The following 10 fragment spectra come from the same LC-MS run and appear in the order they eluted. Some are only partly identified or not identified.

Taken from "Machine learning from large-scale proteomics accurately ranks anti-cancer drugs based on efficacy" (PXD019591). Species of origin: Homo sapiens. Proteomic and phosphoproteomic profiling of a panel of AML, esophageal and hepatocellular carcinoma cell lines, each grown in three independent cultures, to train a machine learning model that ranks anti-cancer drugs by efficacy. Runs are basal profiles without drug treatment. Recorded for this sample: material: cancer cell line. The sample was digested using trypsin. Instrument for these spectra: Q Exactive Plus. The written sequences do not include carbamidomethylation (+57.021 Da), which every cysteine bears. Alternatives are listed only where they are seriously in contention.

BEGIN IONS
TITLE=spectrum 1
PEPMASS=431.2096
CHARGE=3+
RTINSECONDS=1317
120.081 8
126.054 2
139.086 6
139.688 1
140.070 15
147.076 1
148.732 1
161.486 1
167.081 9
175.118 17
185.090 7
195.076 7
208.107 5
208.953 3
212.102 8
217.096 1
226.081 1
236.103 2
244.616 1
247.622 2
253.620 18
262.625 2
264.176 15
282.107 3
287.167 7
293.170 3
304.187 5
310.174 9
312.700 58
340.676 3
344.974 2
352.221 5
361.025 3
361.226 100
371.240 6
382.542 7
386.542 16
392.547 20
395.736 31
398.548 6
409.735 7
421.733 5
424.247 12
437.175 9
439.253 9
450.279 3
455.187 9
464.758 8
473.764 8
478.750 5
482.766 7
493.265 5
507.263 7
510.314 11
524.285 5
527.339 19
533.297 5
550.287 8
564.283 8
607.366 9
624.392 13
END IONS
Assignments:
  175.118 y1
  212.102 b2-H2O
  264.176 y4^2
  304.187 y5-NH3^2
  312.700 y5^2
  361.226 y6^2
  395.736 y7-H3PO4^2
  398.548 p-H3PO4^3
  439.253 y8-H3PO4^2
  450.279 internal PPVR
  482.766 y9-H3PO4^2
  510.314 y4-NH3
  527.339 y4
  533.297 y10-H3PO4^2
  607.366 y5-NH3
  624.392 y5
Possible peptides:
* QTSSS(ph)PPPVRR 98%
Theoretical neutral mass: 1290.6082 Da
Taxon: Homo sapiens

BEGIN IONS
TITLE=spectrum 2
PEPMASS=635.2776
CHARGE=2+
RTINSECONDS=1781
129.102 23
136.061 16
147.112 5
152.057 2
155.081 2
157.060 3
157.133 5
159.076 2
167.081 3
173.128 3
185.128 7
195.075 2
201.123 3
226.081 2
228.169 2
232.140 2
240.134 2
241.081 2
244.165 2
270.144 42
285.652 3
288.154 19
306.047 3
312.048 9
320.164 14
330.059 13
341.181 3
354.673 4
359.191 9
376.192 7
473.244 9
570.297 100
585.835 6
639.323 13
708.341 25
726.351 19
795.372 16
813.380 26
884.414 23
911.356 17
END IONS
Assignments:
  155.081 internal PG
  157.060 b2-H2O
  157.133 internal LA-CO
  159.076 internal AS
  173.128 internal SL-CO
  185.128 internal LA
  201.123 internal SL
  232.140 y2
  270.144 b3-H2O
  285.652 y6^2
  288.154 b3
  320.164 y7-H3PO4^2
  341.181 b4-H2O
  359.191 b4
  376.192 y4
  473.244 y5
  570.297 y6
  639.323 y7-H3PO4
  726.351 y8-H3PO4
  813.380 y9-H3PO4
  884.414 y10-H3PO4
  911.356 y9
Possible peptides:
* SSLASSS(ph)PPGSGR 98%
Theoretical neutral mass: 1268.5398 Da
Taxon: Homo sapiens

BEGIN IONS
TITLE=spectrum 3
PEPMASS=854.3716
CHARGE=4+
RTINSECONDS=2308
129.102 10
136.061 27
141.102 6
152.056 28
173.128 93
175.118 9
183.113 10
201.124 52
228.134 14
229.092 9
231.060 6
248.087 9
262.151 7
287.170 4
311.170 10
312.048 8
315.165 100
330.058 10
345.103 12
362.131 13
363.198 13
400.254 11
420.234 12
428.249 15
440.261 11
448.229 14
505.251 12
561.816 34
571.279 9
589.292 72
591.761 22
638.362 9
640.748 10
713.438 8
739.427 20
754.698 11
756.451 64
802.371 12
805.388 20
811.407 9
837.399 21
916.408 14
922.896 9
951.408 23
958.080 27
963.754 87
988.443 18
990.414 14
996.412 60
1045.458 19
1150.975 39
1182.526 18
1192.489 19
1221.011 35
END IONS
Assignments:
  173.128 a2
  175.118 y1
  183.113 b2-H2O
  201.124 b2
  228.134 internal LN
  262.151 y2
  287.170 a3
  311.170 internal PVN
  315.165 b3
  363.198 y3
  400.254 a4
  428.249 b4
  448.229 internal PVNH
  505.251 internal PVNHG
  571.279 y5-H2O
  589.292 y5
  591.761 y11-H3PO4^2
  640.748 y11^2
  802.371 y8-H3PO4
  916.408 y9-H3PO4
  951.408 y18-H3PO4^2
  996.412 y27^3
  1045.458 y10-H3PO4
Possible peptides:
* SLNIPVNHGPQEESCGSSQLHENSGS(ph)PETSR 75%
* SLNIPVNHGPQEESCGSSQLHENS(ph)GSPETSR 15%
The peaks do not settle the modification site.
Taxon: Homo sapiens

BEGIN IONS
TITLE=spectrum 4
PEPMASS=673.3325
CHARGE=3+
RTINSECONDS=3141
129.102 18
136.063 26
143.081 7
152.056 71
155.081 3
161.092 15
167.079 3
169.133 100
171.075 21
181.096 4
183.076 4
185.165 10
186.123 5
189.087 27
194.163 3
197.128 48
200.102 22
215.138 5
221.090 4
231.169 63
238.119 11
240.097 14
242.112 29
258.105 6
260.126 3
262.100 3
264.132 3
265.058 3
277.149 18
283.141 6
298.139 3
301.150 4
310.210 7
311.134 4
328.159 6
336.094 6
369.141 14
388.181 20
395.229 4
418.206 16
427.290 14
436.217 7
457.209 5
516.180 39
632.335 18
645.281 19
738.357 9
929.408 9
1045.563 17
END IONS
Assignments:
  161.092 a2
  171.075 b2-H2O
  189.087 b2
  231.169 y2
  242.112 b3-H2O
  260.126 b3
  283.141 internal TAQ-H2O
  301.150 internal TAQ
  310.210 internal PVI
  328.159 internal AQQ
  336.094 internal PAS(ph)
  388.181 b4
  395.229 internal PTPV
  427.290 y4
  645.281 b6
Possible peptides:
* STAQQELDGKPAS(ph)PTPVIV 75%
* STAQQELDGKPASPT(ph)PVIV 15%
The peaks do not settle the modification site.
Taxon: Homo sapiens

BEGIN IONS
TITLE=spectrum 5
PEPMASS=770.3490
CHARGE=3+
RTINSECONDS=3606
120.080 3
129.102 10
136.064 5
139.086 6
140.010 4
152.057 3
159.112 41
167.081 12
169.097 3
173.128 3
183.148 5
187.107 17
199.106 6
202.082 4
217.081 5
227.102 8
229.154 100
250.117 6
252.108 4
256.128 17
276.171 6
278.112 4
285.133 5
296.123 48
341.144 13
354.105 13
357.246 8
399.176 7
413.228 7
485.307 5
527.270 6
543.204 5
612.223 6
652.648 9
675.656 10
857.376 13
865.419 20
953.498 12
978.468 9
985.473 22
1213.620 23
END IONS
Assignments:
  120.080 immonium F
  159.112 a2
  169.097 b2-H2O
  187.107 b2
  199.106 internal PE-CO
  202.082 internal SN
  217.081 internal ES
  227.102 internal PE
  229.154 y2
  252.108 internal NH
  256.128 b3-H3PO4
  276.171 internal FK
  285.133 internal HF
  354.105 b3
  357.246 y3
  399.176 internal NHF
  413.228 internal HFK
  527.270 internal NHFK
  543.204 internal PESND
  652.648 y17^3
  865.419 y15^2
  978.468 y17^2
  1213.620 y10
Possible peptides:
* SVS(ph)PESNDSISEELNHFKPI 85%
* something unlisted 15%
Theoretical neutral mass: 2308.0260 Da
Taxon: Homo sapiens

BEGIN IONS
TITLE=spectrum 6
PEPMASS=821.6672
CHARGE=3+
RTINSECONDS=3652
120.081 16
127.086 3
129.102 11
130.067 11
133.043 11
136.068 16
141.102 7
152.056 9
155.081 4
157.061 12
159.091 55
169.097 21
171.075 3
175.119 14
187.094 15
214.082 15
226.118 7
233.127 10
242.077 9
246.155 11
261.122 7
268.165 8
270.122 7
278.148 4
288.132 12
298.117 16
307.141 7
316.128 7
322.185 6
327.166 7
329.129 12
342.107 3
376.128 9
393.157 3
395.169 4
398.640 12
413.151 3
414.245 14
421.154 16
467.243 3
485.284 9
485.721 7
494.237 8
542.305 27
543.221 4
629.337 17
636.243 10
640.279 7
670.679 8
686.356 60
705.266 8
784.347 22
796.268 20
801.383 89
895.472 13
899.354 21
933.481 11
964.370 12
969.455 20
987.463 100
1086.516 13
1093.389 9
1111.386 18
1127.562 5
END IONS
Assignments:
  133.043 immonium C(cam)
  141.102 internal PA-CO
  159.091 immonium W
  169.097 internal PA
  175.119 y1
  233.127 internal PY-CO
  246.155 y2
  261.122 internal PY
  268.165 internal PAV
  288.132 a2
  298.117 b2-H2O
  316.128 b2
  376.128 internal CSQ
  395.169 b3-H2O
  413.151 y3
  414.245 y4-H3PO4
  421.154 internal PYC
  485.284 y5-H3PO4
  494.237 y10-H3PO4^2
  542.305 y6-H3PO4
  543.221 y10^2
  629.337 y7-H3PO4
  636.243 internal PYCSQ
  640.279 y6
  686.356 y8-H3PO4
  796.268 internal PYCSQC
  801.383 y9-H3PO4
  899.354 y9
  987.463 y10-H3PO4
  1086.516 y11-H3PO4
  1093.389 b8-H2O
  1111.386 b8
Possible peptides:
* EWPYCSQCPAVWN(deam)GSGAVS(ph)AR 90%
Theoretical neutral mass: 2461.9821 Da
Taxon: Homo sapiens

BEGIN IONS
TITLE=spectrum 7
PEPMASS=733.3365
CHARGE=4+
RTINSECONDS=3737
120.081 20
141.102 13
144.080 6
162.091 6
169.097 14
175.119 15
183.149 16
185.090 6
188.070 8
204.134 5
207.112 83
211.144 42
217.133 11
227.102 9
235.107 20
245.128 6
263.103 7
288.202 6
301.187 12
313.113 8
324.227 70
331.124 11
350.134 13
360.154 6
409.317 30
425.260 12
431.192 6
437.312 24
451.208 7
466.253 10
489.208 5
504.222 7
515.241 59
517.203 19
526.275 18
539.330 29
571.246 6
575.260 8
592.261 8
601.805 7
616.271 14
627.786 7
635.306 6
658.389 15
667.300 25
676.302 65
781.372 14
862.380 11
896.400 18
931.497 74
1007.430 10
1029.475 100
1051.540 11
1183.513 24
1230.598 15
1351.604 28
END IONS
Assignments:
  120.081 immonium F
  175.119 y1
  207.112 a2
  235.107 b2
  288.202 y2
  324.227 internal LLP
  350.134 b3
  360.154 internal FDP
  425.260 y3
  431.192 internal DPFA
  451.208 y11^3
  504.222 y7-H2O^2
  592.261 y9^2
  627.786 y10^2
  667.300 y11-H2O^2
  676.302 y11^2
  781.372 y5
  896.400 y6
  1007.430 y7-H2O
  1183.513 y9
  1351.604 y11
Possible peptides:
* SFDPFADASKGDDLLPAGTEDY(ph)IHIR 90%
Theoretical neutral mass: 2929.3171 Da
Taxon: Homo sapiens

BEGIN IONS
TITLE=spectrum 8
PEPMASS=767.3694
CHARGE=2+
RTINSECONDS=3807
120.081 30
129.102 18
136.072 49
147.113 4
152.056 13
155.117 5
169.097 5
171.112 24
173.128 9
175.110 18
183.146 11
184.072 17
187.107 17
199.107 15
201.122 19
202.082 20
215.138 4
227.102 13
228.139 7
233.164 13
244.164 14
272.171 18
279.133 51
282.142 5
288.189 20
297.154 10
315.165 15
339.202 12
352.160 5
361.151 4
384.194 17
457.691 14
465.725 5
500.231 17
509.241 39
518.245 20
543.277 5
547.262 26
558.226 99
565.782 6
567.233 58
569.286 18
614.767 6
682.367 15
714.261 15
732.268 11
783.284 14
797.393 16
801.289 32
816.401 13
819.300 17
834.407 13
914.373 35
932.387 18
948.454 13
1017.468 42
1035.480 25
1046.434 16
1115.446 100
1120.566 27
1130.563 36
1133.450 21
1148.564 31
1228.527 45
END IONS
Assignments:
  171.112 internal IG
  173.128 internal SL-CO
  175.110 y2
  184.072 internal NS-H2O
  201.122 internal SL
  202.082 internal NS
  288.189 y3
  297.154 internal SLN-H2O
  315.165 internal SLN
  384.194 b4-H3PO4
  457.691 b8-H2O^2
  518.245 b10-H3PO4^2
  547.262 b5-H3PO4
  558.226 b10-H2O^2
  567.233 b10^2
  614.767 b11-H2O^2
  714.261 b6-H2O
  732.268 b6
  801.289 b7-H2O
  819.300 b7
  834.407 b8-H3PO4
  914.373 b8-H2O
  932.387 b8
  948.454 b9-H3PO4
  1035.480 b10-H3PO4
  1046.434 b9
  1115.446 b10-H2O
  1133.450 b10
  1148.564 b11-H3PO4
  1228.527 b11-H2O
Possible peptides:
* RASS(ph)YSSLNSLIGV 60%
* RAS(ph)SYSSLNSLIGV 35%
The peaks do not settle the modification site.
Taxon: Homo sapiens

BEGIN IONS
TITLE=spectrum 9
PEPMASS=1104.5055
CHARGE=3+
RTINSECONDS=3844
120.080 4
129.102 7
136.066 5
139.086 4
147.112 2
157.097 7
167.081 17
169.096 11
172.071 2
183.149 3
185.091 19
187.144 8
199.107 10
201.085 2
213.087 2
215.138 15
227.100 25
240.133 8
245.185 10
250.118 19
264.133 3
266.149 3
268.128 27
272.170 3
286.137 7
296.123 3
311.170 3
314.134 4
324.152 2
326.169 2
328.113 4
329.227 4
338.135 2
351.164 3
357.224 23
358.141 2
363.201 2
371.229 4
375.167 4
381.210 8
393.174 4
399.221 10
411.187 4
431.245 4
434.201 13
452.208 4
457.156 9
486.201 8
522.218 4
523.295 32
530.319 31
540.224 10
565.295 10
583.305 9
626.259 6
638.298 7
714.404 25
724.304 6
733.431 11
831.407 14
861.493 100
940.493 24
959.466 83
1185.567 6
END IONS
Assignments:
  157.097 internal PS-CO
  167.081 internal PS-H2O
  185.091 internal PS
  187.144 internal TL-CO
  199.107 internal TP
  213.087 internal PD
  215.138 internal TL
  227.100 internal PE
  245.185 y2
  268.128 internal PST-H2O
  286.137 internal PST
  296.123 internal TPD-H2O
  314.134 internal TPD
  324.152 internal PEP
  328.113 internal PDD
  329.227 a3
  357.224 b3
  358.141 internal PEM
  399.221 internal PSTL
  411.187 internal PSEP
  431.245 b8-H3PO4^2
  457.156 internal PDDE
  486.201 internal QPEM
  523.295 b5-H3PO4
  530.319 y5
  540.224 internal PSEPE
  565.295 internal PLQPE
  583.305 internal PSPSTL
  714.404 y7
  733.431 b7-H3PO4
  831.407 b7
  861.493 b8-H3PO4
  940.493 y9
  959.466 b8
  1185.567 b10
Possible peptides:
* SRIPS(ph)PLQPEMQGTPDDEPSEPEPSPSTLI 85%
* something unlisted 15%
Theoretical neutral mass: 3310.4952 Da
Taxon: Homo sapiens

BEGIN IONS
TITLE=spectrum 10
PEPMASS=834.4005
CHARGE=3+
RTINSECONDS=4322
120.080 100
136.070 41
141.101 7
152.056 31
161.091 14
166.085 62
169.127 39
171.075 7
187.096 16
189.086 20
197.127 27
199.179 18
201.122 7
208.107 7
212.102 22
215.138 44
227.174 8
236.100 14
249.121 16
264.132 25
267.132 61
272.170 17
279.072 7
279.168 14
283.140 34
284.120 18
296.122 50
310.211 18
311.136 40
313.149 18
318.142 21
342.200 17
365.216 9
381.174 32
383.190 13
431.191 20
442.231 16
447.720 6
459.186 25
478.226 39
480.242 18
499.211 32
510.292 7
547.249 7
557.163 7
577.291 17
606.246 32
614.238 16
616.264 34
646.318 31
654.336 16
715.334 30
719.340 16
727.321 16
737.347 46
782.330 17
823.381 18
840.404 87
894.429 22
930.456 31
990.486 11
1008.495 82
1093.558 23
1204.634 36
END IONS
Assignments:
  120.080 immonium F
  166.085 y1
  199.179 a2
  227.174 b2
  249.121 y2-H2O
  267.132 y2
  284.120 internal GEP
  310.211 internal PVL
  313.149 internal PNT
  342.200 b3
  365.216 internal PAPV
  381.174 internal PPAD
  383.190 internal PADV
  478.226 internal PPPAD
  480.242 internal PPADV
  499.211 internal PNTGE
  577.291 internal PPPADV
  654.336 b6
  823.381 b8-NH3
  840.404 b8
  930.456 y9
  990.486 b10-H2O
  1008.495 b10
Possible peptides:
* ILDPNTGEPAPVLSS(ph)PPPADVSTF 65%
* ILDPNTGEPAPVLS(ph)SPPPADVSTF 20%
The peaks do not settle the modification site.
Taxon: Homo sapiens